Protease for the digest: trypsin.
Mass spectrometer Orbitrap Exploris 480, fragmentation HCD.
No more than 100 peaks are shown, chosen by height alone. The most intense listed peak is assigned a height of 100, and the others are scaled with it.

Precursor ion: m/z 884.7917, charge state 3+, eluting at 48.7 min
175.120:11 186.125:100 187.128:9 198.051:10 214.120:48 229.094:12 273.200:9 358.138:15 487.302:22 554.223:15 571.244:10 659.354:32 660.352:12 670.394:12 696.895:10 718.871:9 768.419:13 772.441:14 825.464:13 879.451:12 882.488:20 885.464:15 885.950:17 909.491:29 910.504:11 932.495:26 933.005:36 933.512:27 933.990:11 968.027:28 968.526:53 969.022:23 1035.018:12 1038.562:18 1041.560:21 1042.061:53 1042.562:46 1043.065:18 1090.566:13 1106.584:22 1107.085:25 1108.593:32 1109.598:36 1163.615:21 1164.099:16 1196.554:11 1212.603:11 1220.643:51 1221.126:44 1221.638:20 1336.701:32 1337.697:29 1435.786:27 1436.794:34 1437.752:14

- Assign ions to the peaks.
  175.120 y1 +R, 487.302 y4 +NVV, 659.354 y6 +GD, 772.441 y7 +L, 909.491 y8 +H, 1108.593 y10 +AQ, 1336.701 y12 +EV, 1435.786 y13 +V, 932.495 y17++, 968.027 y18++ +A, 1041.560 y19++ +F, 214.120 b2 +NV, 571.244 b5 +NNE, 1090.566 y10-H2O, 554.223 b5-NH3, 186.125 a2, 229.094 NN internal, 358.138 NNE internal, 187.128 a2 M+1, 660.352 y6 M+1, 933.005 y17++ M+1, 933.512 y17++ M+2, 968.526 y18++ M+1, 969.022 y18++ M+2, 1042.061 y19++ M+1, 1042.562 y19++ M+2, 1043.065 y19++ M+3, 1109.598 y10 M+1, 1337.697 y12 M+1, 1436.794 y13 M+1

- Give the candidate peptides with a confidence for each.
  NVNNEFATDLVVEVAQHLGDNVVR
Confidence: 99%

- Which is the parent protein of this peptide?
  ATP synthase subunit beta (atpD, A0A4P6I4U9, Solidesulfovibrio carbinolicus), residues 39 to 62.